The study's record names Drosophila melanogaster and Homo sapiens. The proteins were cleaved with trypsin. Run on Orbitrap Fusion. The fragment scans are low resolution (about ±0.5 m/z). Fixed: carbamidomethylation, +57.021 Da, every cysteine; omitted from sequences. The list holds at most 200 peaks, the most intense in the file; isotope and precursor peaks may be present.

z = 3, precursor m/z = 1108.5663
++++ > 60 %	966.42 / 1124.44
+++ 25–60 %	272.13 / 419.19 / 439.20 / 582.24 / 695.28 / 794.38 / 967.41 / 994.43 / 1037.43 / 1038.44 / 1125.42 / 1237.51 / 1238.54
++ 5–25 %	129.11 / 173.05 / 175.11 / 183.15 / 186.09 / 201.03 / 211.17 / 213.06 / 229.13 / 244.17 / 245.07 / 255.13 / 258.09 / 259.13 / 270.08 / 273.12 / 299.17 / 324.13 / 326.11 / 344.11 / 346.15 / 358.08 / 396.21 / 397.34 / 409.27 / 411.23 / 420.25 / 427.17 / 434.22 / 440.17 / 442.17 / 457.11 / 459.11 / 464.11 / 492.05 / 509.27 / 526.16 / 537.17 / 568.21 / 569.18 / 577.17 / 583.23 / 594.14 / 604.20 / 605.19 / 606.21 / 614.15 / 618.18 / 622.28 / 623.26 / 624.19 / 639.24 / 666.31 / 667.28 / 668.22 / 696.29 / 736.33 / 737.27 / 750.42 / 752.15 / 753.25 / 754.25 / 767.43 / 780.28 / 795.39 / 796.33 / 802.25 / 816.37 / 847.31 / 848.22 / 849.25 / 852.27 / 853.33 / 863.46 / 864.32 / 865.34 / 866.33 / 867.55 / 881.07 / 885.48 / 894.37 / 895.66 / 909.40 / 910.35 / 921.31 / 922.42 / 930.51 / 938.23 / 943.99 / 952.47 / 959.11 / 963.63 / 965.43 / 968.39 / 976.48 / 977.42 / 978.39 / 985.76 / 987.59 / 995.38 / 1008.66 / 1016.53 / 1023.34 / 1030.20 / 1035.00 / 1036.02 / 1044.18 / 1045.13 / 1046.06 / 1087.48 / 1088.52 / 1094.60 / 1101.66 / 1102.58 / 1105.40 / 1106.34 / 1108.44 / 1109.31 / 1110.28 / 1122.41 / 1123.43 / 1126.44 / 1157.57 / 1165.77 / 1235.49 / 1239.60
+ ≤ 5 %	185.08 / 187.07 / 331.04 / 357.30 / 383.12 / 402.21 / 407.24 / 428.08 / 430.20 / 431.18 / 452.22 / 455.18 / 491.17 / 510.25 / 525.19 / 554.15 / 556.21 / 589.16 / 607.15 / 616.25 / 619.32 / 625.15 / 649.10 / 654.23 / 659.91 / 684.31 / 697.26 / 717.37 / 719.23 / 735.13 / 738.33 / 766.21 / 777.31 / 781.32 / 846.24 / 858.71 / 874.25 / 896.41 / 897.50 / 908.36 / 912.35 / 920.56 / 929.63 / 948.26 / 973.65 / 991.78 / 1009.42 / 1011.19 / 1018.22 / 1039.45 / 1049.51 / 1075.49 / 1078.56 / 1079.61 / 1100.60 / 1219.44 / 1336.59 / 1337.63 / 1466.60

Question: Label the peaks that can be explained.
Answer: 173.05 (a2), 175.11 (y1), 201.03 (b2), 270.08 (b3-H2O), 272.13 (y2), 419.19 (y3), 420.25 (y3 M+1), 442.17 (b5-NH3), 459.11 (b5), 582.24 (y4), 583.23 (y4 M+1), 604.20 (b6-H2O), 605.19 (b6-NH3), 622.28 (b6), 623.26 (b6 M+1), 695.28 (y5), 696.29 (y5 M+1), 719.23 (b7-H2O), 737.27 (b7), 738.33 (b7 M+1), 794.38 (y6), 795.39 (y6 M+1), 848.22 (b8-NH3), 865.34 (b8), 909.40 (y7), 910.35 (y7 M+1), 966.42 (y8), 967.41 (y8 M+1), 994.43 (b9 or b18 2+), 1016.53 (y18 2+), 1035.00 (b19-H2O 2+), 1037.43 (y9), 1038.44 (y9 M+1), 1044.18 (b19 2+), 1045.13 (y19 2+), 1101.66 (y20 2+), 1105.40 (b10-NH3), 1106.34 (b10-NH3 M+1), 1122.41 (b10), 1123.43 (b10 M+1), 1124.44 (y10), 1125.42 (y10 M+1), 1235.49 (b11), 1237.51 (y11), 1238.54 (y11 M+1), 1336.59 (y12), 1337.63 (y12 M+1)

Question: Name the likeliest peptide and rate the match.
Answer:
1. ISSGNYDQEQLGKPIIDEVLSAGDVLYFPR - 0.99

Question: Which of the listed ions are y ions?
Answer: y1, y2, y3, y4, y5, y6, y7, y8, y9, y10, y11, y12, y18, y19 and y20.